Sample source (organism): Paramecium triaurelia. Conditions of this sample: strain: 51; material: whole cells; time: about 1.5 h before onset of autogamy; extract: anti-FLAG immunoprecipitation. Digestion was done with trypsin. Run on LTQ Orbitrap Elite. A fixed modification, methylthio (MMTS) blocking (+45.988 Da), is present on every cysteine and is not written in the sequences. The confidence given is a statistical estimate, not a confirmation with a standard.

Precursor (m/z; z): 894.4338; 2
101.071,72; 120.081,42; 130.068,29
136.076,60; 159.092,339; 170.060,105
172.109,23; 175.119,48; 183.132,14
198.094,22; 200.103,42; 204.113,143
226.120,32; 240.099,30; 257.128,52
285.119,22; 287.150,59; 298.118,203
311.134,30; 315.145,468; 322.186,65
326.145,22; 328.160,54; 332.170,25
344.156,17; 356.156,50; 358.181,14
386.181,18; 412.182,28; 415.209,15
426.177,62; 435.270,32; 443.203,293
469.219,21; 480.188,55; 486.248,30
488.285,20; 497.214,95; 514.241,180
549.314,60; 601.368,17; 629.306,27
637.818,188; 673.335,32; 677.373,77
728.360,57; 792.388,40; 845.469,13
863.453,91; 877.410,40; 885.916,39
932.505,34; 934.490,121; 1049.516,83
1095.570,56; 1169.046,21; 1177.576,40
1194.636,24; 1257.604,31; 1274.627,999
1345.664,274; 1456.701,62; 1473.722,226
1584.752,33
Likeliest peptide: WQQAPQDAWQNLFR (toss-up); alternatively WQQAPQDAWQNIFR (toss-up)
The sequence fits with Ile and with Leu.
Neutral mass: 1786.853 Da
Marked peaks for the leading candidate:
mz,ion
175.12,y1
322.19,y2
435.27,y3
549.31,y4
677.37,y5
863.45,y6
934.49,y7
1049.52,y8
1177.58,y9
1274.63,y10
637.82,y10^2
1345.66,y11
673.34,y11^2
1473.72,y12
315.15,b2
443.20,b3
514.24,b4
1257.60,y10-NH3
629.31,y10-NH3^2
1456.70,y12-NH3
728.36,y12-H2O^2
1584.75,y13-NH3
792.39,y13-H2O^2
298.12,b2-NH3
426.18,b3-NH3
497.21,b4-NH3
287.15,a2
415.21,a3
486.25,a4
885.92,parent-NH3^2
172.11,internal QA-CO
200.10,internal QA
226.12,internal PQ
328.16,internal QQA
386.18,internal AWQ
412.18,internal APQD
101.07,Q immonium
120.08,F immonium
159.09,W immonium